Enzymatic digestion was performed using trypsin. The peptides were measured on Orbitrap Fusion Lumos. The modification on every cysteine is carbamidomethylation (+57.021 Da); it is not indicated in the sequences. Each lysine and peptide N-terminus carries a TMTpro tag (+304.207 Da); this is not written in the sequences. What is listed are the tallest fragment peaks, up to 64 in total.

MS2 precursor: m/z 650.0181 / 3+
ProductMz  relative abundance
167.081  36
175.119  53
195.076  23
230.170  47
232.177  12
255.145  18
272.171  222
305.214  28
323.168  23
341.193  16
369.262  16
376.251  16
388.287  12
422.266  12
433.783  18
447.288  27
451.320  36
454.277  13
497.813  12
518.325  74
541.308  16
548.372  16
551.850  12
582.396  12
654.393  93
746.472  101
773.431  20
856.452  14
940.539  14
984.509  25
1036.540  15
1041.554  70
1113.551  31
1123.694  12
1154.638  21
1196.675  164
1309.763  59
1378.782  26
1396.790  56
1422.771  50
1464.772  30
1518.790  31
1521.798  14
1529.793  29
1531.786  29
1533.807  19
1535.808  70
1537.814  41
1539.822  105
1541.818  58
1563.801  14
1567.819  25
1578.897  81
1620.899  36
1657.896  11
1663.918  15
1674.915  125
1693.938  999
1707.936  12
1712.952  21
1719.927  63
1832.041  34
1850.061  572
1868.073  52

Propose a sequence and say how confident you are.
KEQSDISIS[+79.9663]PR
Match confidence: confident, 99%

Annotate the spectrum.
175.119 -> y1; 272.171 -> y2; 369.262 -> b1++; 433.783 -> b2++; 497.813 -> b3++; 1196.675 -> b5; 1309.763 -> b6; 1396.790 -> b7; 255.145 -> y2-NH3; 341.193 -> y3-H3PO4; 454.277 -> y4-H3PO4; 541.308 -> y5-H3PO4; 654.393 -> y6-H3PO4; 856.452 -> y8-H3PO4; 984.509 -> y9-H3PO4; 1113.551 -> y10-H3PO4; 1378.782 -> b7-H2O; 1578.897 -> b9-H3PO4; 305.214 -> tag ion